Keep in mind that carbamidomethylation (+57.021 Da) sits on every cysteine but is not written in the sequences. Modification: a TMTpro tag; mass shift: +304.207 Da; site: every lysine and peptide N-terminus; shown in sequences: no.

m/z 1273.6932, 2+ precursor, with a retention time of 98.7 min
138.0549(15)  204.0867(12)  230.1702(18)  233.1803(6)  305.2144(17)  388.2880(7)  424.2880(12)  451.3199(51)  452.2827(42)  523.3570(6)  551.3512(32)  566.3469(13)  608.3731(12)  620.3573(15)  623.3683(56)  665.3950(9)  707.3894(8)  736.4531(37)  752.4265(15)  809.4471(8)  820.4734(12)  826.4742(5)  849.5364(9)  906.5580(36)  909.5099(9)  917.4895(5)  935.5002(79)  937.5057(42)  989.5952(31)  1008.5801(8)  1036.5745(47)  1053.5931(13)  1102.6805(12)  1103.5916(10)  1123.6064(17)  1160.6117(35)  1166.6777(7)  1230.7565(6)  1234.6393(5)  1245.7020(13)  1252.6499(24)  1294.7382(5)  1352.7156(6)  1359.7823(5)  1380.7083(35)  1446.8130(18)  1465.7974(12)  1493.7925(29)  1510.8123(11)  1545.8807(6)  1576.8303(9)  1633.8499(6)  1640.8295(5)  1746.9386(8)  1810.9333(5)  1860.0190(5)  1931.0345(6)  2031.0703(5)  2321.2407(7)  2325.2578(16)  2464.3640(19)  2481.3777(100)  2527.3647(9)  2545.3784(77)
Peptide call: FVGGSGQVSEQIM[Oxidation]GLLGDK
Est. probability: 99%
Modifications: oxidation on M13 | Precursor error: +0.4 ppm | Intensity explained: 60% | Cleavages seen: 18 of 18 | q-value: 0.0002 | Protein match: Amine oxidase [flavin-containing] A (Maoa, P21396) | Position in protein: 219-237
Annotated peaks: 305.21 is tag ion, 424.29 is a1+, 451.32 is y1+, 452.28 is b1+, 523.36 is a2+, 551.35 is b2+, 566.35 is y2+, 608.37 is b3+, 623.37 is y3+, 665.40 is b4+, 736.45 is y4+, 752.43 is b5+, 809.45 is b6+, 849.54 is y5+, 906.56 is y6+, 909.51 is a7+, 937.51 is b7+, 989.60 is y7-CH4SO+, 1008.58 is a8+, 1036.57 is b8+, 1053.59 is y7+, 1102.68 is y8-CH4SO+, 1123.61 is b9+, 1166.68 is y8+, 1234.64 is b10-H2O+, 1252.65 is b10+, 1294.74 is y9+, 1352.72 is a11+, 1359.78 is y10-CH4SO+, 1380.71 is b11+, 1446.81 is y11-CH4SO+, 1465.80 is a12+, 1493.79 is b12+, 1510.81 is y11+, 1545.88 is y12-CH4SO+, 1576.83 is b13-CH4SO+, 1633.85 is b14-CH4SO+, 1640.83 is b13+, 1746.94 is b15-CH4SO+, 1810.93 is b15+, 1860.02 is b16-CH4SO+

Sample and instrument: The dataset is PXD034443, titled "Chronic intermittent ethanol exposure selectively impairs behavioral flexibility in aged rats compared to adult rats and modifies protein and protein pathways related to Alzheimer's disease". Sampled organism(s): Rattus norvegicus. Recorded for this sample: material: hippocampus; time: young adult (8 weeks old at start); tmt mix: ethanol gavage and water gavage rats; fraction: 9. The protease used was trypsin. Measured on Q Exactive HF.